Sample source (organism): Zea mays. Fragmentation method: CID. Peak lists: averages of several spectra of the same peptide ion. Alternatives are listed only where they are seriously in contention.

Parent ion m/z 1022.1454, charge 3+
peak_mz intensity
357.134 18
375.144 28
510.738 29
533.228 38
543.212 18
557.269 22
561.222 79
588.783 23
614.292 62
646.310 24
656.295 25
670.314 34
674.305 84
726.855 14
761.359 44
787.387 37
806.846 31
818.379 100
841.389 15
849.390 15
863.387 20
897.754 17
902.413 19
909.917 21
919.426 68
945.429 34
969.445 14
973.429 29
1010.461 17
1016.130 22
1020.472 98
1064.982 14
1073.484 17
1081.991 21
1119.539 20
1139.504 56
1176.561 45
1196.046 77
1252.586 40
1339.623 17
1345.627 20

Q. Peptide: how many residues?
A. 29 amino acid residues.

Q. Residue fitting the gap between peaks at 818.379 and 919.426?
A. Observed difference: 101.047. Matching residue: threonine (T). Residue mass: 101.048.

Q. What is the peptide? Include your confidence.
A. ASSEWILDC[Carbamidomethyl]IAHGGDIYGVTTGFGGTSHR (prob. 0.99)

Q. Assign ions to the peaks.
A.
- 557.27: y5
- 614.29: y6 +G
- 761.36: y7 +F
- 818.38: y8 +G
- 919.43: y9 +T
- 1020.47: y10 +T
- 510.74: y10(2+)
- 1119.54: y11 +V
- 1176.56: y12 +G
- 588.78: y12(2+)
- 1339.62: y13 +Y
- 670.31: y13(2+)
- 726.86: y14(2+) +I
- 841.39: y17(2+) +GGD
- 909.92: y18(2+) +H
- 945.43: y19(2+) +A
- 1081.99: y21(2+) +C[Carbamidomethyl]I
- 1139.50: y22(2+) +D
- 1196.05: y23(2+) +L
- 1252.59: y24(2+) +I
- 1345.63: y25(2+) +W
- 969.45: y27(3+) +SE
- 375.14: b4
- 561.22: b5 +W
- 674.31: b6 +I
- 787.39: b7 +L
- 902.41: b8 +D
- 806.85: b15(2+)
- 863.39: b16(2+) +I
- 973.43: b18(2+) +YG
- 1073.48: b20(2+) +VT
- 357.13: b4-H2O
- 543.21: b5-H2O
- 656.30: b6-H2O
- 533.23: a5
- 646.31: a6
- 1016.13: p-H2O(3+)